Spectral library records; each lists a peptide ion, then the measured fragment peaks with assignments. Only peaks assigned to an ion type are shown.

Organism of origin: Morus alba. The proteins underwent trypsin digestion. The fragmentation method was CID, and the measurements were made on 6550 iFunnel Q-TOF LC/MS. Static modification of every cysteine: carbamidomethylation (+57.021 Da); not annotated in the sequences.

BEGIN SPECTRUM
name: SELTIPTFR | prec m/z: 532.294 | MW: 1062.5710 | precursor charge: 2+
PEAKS
[60.044:0.101] a1
[70.064:0.227] imm P
[86.095:0.490] imm L/I
[120.082:0.087] imm F
[175.117:0.317] y1
[189.086:1.000] a2
[217.082:0.913] b2
[330.163:0.727] b3
[413.200:0.216] b4-18
[423.233:0.243] y3
[431.216:0.936] b4
[520.283:0.821] y4
[523.288:0.490] p-18^2+
[526.283:0.165] b5-18
[544.296:0.235] b5
[633.361:0.266] y5
[734.430:0.251] y6
[847.500:0.824] y7
END SPECTRUM
Probability correct: 0.98

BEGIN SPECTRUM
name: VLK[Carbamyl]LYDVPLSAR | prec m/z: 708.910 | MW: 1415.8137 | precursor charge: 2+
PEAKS
[72.079:0.169] imm V
[86.096:0.706] imm L/I
[136.073:0.142] imm Y
[185.163:0.396] a2
[213.160:0.240] b2
[246.153:0.212] y2
[333.184:0.104] y3
[367.233:0.201] b3-17
[384.257:1.000] b3
[480.311:0.256] b4-17
[497.342:0.561] b4
[543.325:0.642] y5
[602.832:0.288] y10^2+
[642.388:0.364] y6
[757.421:0.612] y7
[758.404:0.202] b6-17
[920.484:1.000] y8
[1033.568:0.414] y9
[1187.621:0.116] y10-17
END SPECTRUM
Probability correct: 0.90